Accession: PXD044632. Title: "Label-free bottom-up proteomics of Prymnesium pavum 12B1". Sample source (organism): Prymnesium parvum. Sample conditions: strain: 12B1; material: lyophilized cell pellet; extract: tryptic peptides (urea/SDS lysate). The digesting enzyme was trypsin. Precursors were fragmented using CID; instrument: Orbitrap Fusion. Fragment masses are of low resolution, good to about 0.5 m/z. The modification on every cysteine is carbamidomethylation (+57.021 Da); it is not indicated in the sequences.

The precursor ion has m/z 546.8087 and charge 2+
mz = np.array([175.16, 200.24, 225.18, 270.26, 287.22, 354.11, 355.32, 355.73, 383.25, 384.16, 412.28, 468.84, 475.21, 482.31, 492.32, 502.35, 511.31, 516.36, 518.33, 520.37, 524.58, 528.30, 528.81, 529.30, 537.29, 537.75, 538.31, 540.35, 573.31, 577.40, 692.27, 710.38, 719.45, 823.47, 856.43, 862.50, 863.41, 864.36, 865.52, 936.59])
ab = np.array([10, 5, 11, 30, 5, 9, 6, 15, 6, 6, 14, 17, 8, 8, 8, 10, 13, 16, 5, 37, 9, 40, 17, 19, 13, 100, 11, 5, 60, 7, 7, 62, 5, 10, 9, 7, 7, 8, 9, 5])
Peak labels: {"y6": 516.36, "y7 +G": 573.31, "y7++": 287.22, "y8 +H": 710.38, "y8++": 355.73, "y9 +I": 823.47, "y9++": 412.28, "y10 +L": 936.59, "y10++": 468.84, "y11++ +V": 518.33, "b3 +GVL": 270.26, "b4 +I": 383.25, "b5 +H": 520.37, "b6 +G": 577.40, "y8-H2O": 692.27, "b5-H2O": 502.35, "a5": 492.32, "p-H2O++": 537.75}
Proposed sequence: GVLIHGPAGSGK 99%
Modifications: none
Elemental formula: C48H81N15O14
Share of listed intensity explained: 64%
Bonds covered: 6 of 11
Taxon: Prymnesium parvum
Residues whose order the peaks leave open: P7-K12